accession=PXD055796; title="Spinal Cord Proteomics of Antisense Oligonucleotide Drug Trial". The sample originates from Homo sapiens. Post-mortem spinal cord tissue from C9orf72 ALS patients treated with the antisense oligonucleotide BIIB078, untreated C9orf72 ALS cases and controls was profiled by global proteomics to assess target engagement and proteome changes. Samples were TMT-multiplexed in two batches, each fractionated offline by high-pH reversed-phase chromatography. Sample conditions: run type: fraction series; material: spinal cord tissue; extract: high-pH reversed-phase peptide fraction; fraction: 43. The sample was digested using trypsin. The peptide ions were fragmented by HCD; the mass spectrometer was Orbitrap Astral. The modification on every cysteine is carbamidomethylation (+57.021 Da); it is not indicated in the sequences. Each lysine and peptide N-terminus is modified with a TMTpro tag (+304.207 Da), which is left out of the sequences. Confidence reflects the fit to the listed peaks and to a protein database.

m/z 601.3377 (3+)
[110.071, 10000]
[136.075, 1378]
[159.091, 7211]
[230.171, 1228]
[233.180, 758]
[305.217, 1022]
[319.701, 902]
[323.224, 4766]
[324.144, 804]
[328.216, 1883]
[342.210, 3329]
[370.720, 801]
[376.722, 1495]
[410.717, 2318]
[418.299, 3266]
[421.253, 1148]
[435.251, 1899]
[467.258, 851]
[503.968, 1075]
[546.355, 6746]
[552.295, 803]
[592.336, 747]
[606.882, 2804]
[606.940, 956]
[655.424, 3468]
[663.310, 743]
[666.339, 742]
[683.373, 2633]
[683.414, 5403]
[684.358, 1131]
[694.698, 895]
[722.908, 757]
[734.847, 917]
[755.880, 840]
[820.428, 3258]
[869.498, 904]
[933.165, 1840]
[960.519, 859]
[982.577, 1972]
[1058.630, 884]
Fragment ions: nothing assigned
Call: unidentified
Neutral mass: 1800.991 Da